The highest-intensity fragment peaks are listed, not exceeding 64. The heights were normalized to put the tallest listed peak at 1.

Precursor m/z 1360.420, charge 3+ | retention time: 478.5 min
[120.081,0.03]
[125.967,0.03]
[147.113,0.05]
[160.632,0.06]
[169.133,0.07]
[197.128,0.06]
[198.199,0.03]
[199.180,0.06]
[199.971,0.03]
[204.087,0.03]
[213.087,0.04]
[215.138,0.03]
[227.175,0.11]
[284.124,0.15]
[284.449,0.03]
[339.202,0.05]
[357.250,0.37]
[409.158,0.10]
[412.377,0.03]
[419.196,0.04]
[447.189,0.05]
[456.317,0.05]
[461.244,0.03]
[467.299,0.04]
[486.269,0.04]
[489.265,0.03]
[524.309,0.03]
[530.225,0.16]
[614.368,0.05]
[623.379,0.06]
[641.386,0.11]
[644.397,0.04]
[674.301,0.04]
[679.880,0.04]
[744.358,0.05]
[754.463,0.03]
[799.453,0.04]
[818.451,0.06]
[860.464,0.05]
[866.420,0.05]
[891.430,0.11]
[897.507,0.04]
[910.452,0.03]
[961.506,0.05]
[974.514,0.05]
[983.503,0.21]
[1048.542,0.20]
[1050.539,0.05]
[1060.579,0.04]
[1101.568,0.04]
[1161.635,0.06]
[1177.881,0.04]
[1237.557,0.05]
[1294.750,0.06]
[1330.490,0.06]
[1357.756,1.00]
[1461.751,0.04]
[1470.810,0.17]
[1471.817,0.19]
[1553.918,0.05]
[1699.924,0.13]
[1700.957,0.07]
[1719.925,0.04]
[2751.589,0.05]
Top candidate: LLVDSILQGFKPQIFPDAYTLTFIPVISTSETSVPLK selected as M+1, 0.55; alternatively LLVDSILQGFKPQ[+0.9840]IFPDAYTLTFIPVISTSETSVPLK, 0.15; alternatively LLVDSILQ[+0.9840]GFKPQIFPDAYTLTFIPVISTSETSVPLK, 0.15
Protein match: Schlafen-like protein 1 (SLFNL1, Q499Z3); Location: 283-319; Species: Homo sapiens
Fragment matches for the first candidate: y(1) +K at 147.113, y(3) +PL at 357.250, y(4) +V at 456.317, y(6) +TS at 644.397, y(8) +SE at 860.464, y(10) +ST at 1048.542, y(11) +I at 1161.635, y(13) +PV at 1357.756, b(2) +LL at 227.175, b(6) at 641.386, b(7) +L at 754.463, y(16)-18 at 1700.957, b(6)-18 at 623.379, b(12)-17 at 1294.750, a(2) at 199.180, PV-28 internal at 169.133, PV internal at 197.128, PD internal at 213.087, TL internal at 215.138, PDA internal at 284.124, PQI internal at 339.202, PDAY internal at 447.189, KPQI internal at 467.299, PQIF internal at 486.269, Imm-F at 120.081

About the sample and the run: Species: Homo sapiens. Proteins were cut into peptides with trypsin. Fragmentation used: HCD.